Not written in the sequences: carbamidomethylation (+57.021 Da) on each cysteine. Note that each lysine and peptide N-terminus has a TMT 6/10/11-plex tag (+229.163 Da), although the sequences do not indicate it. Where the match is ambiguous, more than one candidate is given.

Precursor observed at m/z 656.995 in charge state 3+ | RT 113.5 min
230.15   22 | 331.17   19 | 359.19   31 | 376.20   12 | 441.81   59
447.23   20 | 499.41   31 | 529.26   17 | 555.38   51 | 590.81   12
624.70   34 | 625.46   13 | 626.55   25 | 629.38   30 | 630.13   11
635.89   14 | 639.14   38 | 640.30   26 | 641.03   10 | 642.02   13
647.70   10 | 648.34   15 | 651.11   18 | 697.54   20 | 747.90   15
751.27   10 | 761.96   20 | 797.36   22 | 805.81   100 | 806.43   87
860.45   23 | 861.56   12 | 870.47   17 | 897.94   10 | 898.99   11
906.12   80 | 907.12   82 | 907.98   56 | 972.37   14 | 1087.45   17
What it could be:
#1 EPCGGLEDAVNEAK with a sodium ion in place of a proton (+21.982 Da); the site is not settled | weak, 40%
#2 something else | weak, 60%
Peak identities: {"376.20": "y1", "447.23": "y2", "860.45": "y6", "499.41": "y7²⁺", "805.81": "y13²⁺", "359.19": "b1", "972.37": "b7", "555.38": "b8²⁺", "590.81": "b9²⁺", "697.54": "b11²⁺", "761.96": "b12²⁺", "331.17": "a1", "651.11": "prec-H2O³⁺", "861.56": "y6 iso1"}

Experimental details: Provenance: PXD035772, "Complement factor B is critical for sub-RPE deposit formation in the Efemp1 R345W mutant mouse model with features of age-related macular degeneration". Source organism: Mus musculus. Proteins were proteolysed with trypsin. Fragmentation: CID; instrument: Orbitrap Fusion Lumos. Expect fragment mass errors of up to 0.5 m/z.